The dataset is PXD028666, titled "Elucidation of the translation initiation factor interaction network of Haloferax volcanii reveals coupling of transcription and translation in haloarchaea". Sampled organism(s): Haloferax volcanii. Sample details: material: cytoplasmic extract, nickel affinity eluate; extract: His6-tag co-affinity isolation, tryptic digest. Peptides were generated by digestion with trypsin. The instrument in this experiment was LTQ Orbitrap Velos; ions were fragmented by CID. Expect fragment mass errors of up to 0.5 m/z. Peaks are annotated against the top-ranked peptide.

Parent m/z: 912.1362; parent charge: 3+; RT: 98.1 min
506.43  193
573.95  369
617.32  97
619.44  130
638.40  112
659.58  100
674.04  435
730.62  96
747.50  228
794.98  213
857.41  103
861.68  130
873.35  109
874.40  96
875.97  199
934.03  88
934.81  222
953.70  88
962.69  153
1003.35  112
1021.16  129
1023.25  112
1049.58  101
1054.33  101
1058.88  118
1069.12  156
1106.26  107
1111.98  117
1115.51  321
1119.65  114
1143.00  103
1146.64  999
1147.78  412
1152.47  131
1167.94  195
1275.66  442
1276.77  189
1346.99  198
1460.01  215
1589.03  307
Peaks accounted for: y4 506.43; y7 +GAI 747.50; y9 +SQ 962.69; y10 +S 1049.58; y11 +P 1146.64; y11++ 573.95; y12 +E 1275.66; y12++ 638.40; y16++ 873.35; b7 861.68; b9 +EE 1119.65; b10++ +N 617.32; b11 +L 1346.99; b11++ 674.04; b12 +I 1460.01; b12++ 730.62; b13 +E 1589.03; b13++ 794.98; b18++ 1023.25; b20++ +AI 1115.51; b20-H2O++ 1106.26; y5 or b5 619.44; y19++ or b19++ 1058.88; y11 M+1 1147.78; y12 M+1 1276.77
Top hit: YSLRVLEEENLIEPSSQGAITTER - secure
Mods: none | Formula: C117H192N32O43 | Calculated monoisotopic mass: 2733.3821 Da | Mass error: +1.7 ppm | Cleavages seen: 12 of 23 | Protein: HTH domain protein (FQA18_14470, A0A558G883) | Protein positions: 46-69 | Taxon: Haloferax volcanii | Neutral mass: 2733.387 Da